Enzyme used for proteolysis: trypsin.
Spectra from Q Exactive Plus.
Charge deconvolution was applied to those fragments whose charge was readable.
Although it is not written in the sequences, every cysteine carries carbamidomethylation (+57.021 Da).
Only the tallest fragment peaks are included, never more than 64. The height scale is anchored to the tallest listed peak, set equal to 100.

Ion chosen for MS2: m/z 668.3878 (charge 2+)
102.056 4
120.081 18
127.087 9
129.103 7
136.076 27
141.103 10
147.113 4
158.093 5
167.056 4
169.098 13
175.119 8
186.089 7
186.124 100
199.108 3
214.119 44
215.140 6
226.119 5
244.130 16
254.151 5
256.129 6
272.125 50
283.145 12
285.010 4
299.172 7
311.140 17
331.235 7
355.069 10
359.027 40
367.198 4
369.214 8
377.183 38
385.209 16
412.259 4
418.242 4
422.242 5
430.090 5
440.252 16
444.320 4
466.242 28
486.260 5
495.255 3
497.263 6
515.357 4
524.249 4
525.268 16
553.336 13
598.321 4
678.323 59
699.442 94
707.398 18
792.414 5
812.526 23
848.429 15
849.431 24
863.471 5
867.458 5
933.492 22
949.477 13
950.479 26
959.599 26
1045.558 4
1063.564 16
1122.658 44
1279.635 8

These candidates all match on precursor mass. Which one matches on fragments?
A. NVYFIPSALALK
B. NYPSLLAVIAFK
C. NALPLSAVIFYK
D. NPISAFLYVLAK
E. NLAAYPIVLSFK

A (NVYFIPSALALK).

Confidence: very strong
Ion assignments:
y1+ 147.113
y3+ 331.235
y4+ 444.320
y5+ 515.357
y7+ 699.442
y8+ 812.526
y9+ 959.599
y10+ 1122.658
b2+ 214.119
b3+ 377.183
b4+ 524.249
y1-H2O+ 129.103
a2+ 186.124
internal PSA 256.129
internal YF-CO 283.145
internal YF 311.140
internal IPSA 369.214
internal PSALA 440.252
internal PSALAL 553.336
immonium F 120.081
immonium Y 136.076